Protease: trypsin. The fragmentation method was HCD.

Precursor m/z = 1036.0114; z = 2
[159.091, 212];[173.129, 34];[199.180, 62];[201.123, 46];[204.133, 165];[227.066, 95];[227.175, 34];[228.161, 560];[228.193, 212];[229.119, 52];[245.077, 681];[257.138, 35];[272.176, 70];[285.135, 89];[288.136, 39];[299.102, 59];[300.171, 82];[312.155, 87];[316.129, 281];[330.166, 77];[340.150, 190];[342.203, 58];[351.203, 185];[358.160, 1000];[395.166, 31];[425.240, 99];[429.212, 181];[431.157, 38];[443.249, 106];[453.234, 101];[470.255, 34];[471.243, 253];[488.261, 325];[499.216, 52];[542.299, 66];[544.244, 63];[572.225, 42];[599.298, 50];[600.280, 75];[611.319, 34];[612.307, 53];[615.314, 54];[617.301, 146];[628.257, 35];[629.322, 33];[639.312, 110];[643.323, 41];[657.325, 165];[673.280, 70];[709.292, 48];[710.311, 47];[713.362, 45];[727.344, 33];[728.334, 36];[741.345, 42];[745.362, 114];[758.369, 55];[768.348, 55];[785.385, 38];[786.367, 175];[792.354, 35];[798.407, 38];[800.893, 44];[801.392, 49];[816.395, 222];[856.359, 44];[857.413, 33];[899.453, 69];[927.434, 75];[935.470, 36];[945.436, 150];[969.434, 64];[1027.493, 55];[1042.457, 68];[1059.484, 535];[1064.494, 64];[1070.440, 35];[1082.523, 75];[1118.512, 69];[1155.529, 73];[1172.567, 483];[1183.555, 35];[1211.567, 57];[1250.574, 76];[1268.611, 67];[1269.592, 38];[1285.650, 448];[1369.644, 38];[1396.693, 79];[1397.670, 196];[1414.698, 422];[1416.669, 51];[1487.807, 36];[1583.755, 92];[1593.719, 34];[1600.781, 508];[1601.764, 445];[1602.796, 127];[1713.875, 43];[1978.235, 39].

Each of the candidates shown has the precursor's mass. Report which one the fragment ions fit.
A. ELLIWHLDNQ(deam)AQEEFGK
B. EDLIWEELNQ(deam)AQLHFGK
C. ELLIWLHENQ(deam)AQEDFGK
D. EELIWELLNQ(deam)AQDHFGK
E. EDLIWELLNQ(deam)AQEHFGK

EDLIWELLNQ(deam)AQEHFGK, candidate E. Match counts for b and y ions: 2 for A, 15 for B, 2 for C, 4 for D and 22 for E.

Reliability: 98%
Ion assignments: 358.160 (b3), 245.077 (b2), 1059.484 (y9), 1600.781 (y13), 1172.567 (y10), 1285.650 (y11), 1414.698 (y12), 488.261 (y4), 316.129 (internal WE), 471.243 (b4), 816.395 (y7), 159.091 (immonium W), 1397.670 (y12-NH3), 340.150 (b3-H2O), 351.203 (y3), 429.212 (internal IWE), 786.367 (b6), 204.133 (y2), 657.325 (b5), 945.436 (y8), 617.301 (y5), 745.362 (y6), 639.312 (b5-H2O), 443.249 (a4), 453.234 (b4-H2O), 227.066 (b2-H2O), 1583.755 (b13), 285.135 (internal HF), 300.171 (internal IW), 1396.693 (y12-H2O), 330.166 (a3), 600.280 (y5-NH3), 927.434 (y8-H2O), 1155.529 (y10-NH3), 272.176 (internal IW-CO), 899.453 (b7), 1042.457 (y9-NH3), 1268.611 (y11-NH3), 542.299 (internal LIWE), 199.180 (internal LI-CO), 342.203 (internal DLI), 758.369 (a6), 1027.493 (parent-NH3++), 768.348 (b6-H2O), 229.119 (internal DL), 599.298 (y5-H2O), 801.392 (y13++ M+1), 201.123 (internal DL-CO), 800.893 (y13++), 1713.875 (y14), 643.323 (y11++), 288.136 (internal WE-CO), 728.334 (y6-NH3), 257.138 (internal HF-CO), 227.175 (internal LI), 727.344 (y6-H2O), 395.166 (internal QEH)